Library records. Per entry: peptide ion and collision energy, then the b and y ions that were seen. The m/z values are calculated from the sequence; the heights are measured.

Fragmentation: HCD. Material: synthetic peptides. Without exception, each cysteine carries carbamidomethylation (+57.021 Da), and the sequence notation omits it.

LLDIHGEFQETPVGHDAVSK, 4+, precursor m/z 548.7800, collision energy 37
> 713.3577  100% [y7]
> 909.4789  98% [y9]
> 455.2431  87% [y9 2+]
> 234.1448  55% [y2]
> 812.4261  42% [y8]
> 147.1128  36% [y1]
> 519.2773  31% [y5]
> 656.3362  26% [y6]
> 404.2504  20% [y4]
> 227.1754  18% [b2]
> 778.4094  18% [b7]
> 357.1825  18% [y7 2+]
> 328.6718  15% [y6 2+]
> 505.7669  14% [y10 2+]
> 406.7167  12% [y8 2+]
> 925.4778  11% [b8]
> 342.2024  11% [b3]
> 1010.5266  10% [y10]
> 869.4132  9% [y16 2+]
> 1139.5691  7% [y11]
> 333.2133  5% [y3]
> 579.9445  5% [y16 3+]
> 592.3453  5% [b5]
> 642.3170  4% [b11 2+]

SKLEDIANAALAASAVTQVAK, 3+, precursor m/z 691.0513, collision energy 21
> 803.4622  100% [y8]
> 645.3930  82% [y6]
> 874.4993  75% [y9]
> 599.3273  69% [b12 2+]
> 716.4301  63% [y7]
> 945.5364  52% [y10]
> 563.8088  49% [b11 2+]
> 634.8459  47% [b13 2+]
> 1013.5262  43% [b10]
> 546.3246  38% [y5]
> 507.2667  33% [b10 2+]
> 686.3719  26% [b6]
> 678.3619  24% [b14 2+]
> 445.2769  23% [y4]
> 218.1499  20% [y2]
> 927.5020  18% [b19 2+]
> 147.1128  16% [y1]
> 1126.6102  14% [b11]
> 529.8138  12% [y11 2+]
> 928.5098  12% [y19 2+]
> 813.9385  12% [b17 2+]
> 763.4147  12% [b16 2+]
> 473.2718  12% [y10 2+]
> 471.7482  12% [b9 2+]
> 1058.6205  11% [y11]
> 317.2183  11% [y3]
> 713.8804  9% [b15 2+]
> 963.0206  9% [b20 2+]
> 942.4891  9% [b9]
> 437.7533  9% [y9 2+]
> 1197.6473  8% [b12]
> 877.9678  7% [b18 2+]
> 757.4091  7% [b7]
> 402.2347  7% [y8 2+]
> 871.4520  7% [b8]
> 1129.6576  4% [y12]
> 573.2878  4% [b5]
> 216.1343  3% [b2]

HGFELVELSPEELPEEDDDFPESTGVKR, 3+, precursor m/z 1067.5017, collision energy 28
> 860.8867  100% [y15 2+]
> 1012.5098  69% [b9]
> 873.4789  55% [y8]
> 925.4778  42% [b8]
> 1720.7660  40% [y15]
> 1480.7318  39% [b13]
> 1367.6478  34% [b12]
> 683.3511  33% [b6]
> 1094.9977  31% [y19 2+]
> 510.7773  30% [y9 2+]
> 812.3937  29% [b7]
> 1138.5137  22% [y20 2+]
> 437.2431  21% [y8 2+]
> 1020.5472  20% [y9]
> 584.2827  20% [b5]
> 917.4287  19% [y16 2+]
> 195.0876  17% [b2]
> 1365.6281  15% [y12]
> 1365.6532  15% [y24 2+]
> 1250.6012  14% [y11]
> 1135.5742  13% [y10]
> 471.1987  12% [b4]
> 1259.5770  12% [y22 2+]
> 647.3835  12% [y6]
> 1309.1112  10% [y23 2+]
> 1238.6052  9% [b11]
> 747.8390  9% [y13 2+]
> 625.8042  9% [y11 2+]
> 1494.6707  9% [y13]
> 175.1190  9% [y1]
> 506.7585  8% [b9 2+]
> 1503.7087  8% [y26 2+]
> 776.4261  7% [y7]
> 342.1561  7% [b3]
> 1195.0557  7% [y21 2+]
> 568.2908  7% [y10 2+]
> 459.3038  5% [y4]
> 560.3515  5% [y5]
> 918.4385  5% [b16 2+]
> 1532.2195  4% [y27 2+]
> 981.9500  4% [y17 2+]
> 1430.1746  4% [y25 2+]
> 303.2139  4% [y2]
> 463.2425  3% [b8 2+]
> 1623.7133  3% [y14]
> 1046.4713  2% [y18 2+]

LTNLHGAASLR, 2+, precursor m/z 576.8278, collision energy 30
> 574.3307  100% [y6]
> 711.3896  100% [y7]
> 356.1985  44% [y7 2+]
> 520.2858  41% [y10 2+]
> 329.1819  35% [b3]
> 469.7620  29% [y9 2+]
> 938.5167  19% [y9]
> 824.4737  15% [y8]
> 175.1190  15% [y1]
> 579.3250  13% [b5]
> 412.7405  11% [y8 2+]
> 215.1390  10% [b2]
> 517.3093  10% [y5]
> 442.2660  9% [b4]
> 446.2722  7% [y4]
> 636.3464  5% [b6]
> 707.3835  3% [b7]
> 375.2350  3% [y3]
> 1039.5643  2% [y10]
> 288.2030  2% [y2]
> 778.4206  1% [b8]

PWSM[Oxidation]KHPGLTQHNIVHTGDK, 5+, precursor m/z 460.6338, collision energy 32
> 420.2089  100% [y4]
> 557.2678  70% [y5]
> 656.3362  63% [y6]
> 147.1128  58% [y1]
> 510.9139  55% [b13 3+]
> 506.2671  54% [y14 3+]
> 284.1393  44% [b2]
> 510.7647  44% [y9 2+]
> 319.1612  38% [y3]
> 710.3706  36% [y13 2+]
> 769.4203  31% [y7]
> 883.4632  29% [y8]
> 262.1397  25% [y2]
> 646.3018  23% [b5]
> 548.6086  22% [b14 3+]
> 625.3178  21% [y11 2+]
> 442.2352  19% [y8 2+]
> 640.3162  19% [b11 2+]
> 279.1375  18% [y5 2+]
> 758.8970  17% [y14 2+]
> 472.8996  16% [b12 3+]
> 454.9090  14% [y12 3+]
> 576.2869  11% [b10 2+]
> 1020.5221  10% [y9]
> 257.1450  9% [y7 3+]
> 340.8456  9% [y9 3+]
> 371.1714  8% [b3]
> 328.6718  6% [y6 2+]

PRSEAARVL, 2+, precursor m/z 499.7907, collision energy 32
> 745.4203  100% [y7]
> 384.7092  92% [b7 2+]
> 529.3456  33% [y5]
> 254.1611  31% [b2]
> 612.3100  23% [b6]
> 451.2643  22% [y8 2+]
> 132.1019  20% [y1]
> 434.2434  16% [b8 2+]
> 470.2358  14% [b4]
> 231.1703  13% [y2]
> 541.2729  13% [b5]
> 658.3882  12% [y6]
> 458.3085  5% [y4]
> 341.1932  4% [b3]
> 271.1401  4% [b5 2+]
> 306.6586  4% [b6 2+]